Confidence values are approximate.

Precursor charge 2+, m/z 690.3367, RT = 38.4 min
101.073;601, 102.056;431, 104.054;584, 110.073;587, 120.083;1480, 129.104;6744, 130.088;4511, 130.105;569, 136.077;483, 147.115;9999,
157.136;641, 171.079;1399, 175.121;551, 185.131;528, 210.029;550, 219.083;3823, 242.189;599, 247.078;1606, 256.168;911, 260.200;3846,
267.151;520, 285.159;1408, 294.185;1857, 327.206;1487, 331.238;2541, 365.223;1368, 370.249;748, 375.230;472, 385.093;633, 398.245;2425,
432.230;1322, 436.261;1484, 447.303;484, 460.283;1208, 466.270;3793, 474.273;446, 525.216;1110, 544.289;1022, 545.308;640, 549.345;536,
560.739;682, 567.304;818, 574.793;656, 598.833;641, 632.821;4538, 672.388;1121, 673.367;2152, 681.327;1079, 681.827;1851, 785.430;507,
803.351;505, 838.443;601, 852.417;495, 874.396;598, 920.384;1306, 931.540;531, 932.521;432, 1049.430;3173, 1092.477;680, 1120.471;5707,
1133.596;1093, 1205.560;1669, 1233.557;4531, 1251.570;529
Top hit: DMSDSRVEEALK
Estimated confidence: very strong, 99%
Molecular formula: C55H94N16O23S; Precursor mass error: +13.8 ppm; Share of listed intensity explained: 69%
Ion assignments: 147.115: y1 | 129.104: y1-H2O | 1120.471: b10 | 632.821: y11++ | 1233.557: b11 | 130.088: y1-NH3 | 260.200: y2 | 219.083: a2 | 466.270: y8++ | 1049.430: b9 | 331.238: y3 | 681.827: p-NH3++ | 1205.560: a11 | 247.078: b2 | 920.384: b8 | 460.283: y4 | 525.216: b9++ | 1133.596: y10 | 681.327: p-H2O++ | 567.304: y10++ | 560.739: b10++ | 1092.477: a10 | 157.136: int. AL-CO | 242.189: y2-H2O | 104.054: imm. M | 130.105: y1-H2O M+1 | 931.540: y8 | 185.131: int. AL | 102.056: imm. E

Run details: Recorded for this sample: material: bacterial cells; medium: meat simulation medium; time: exponential growth phase. The proteins underwent trypsin digestion. Note that the data were acquired on Q Exactive HF-X with HCD fragmentation.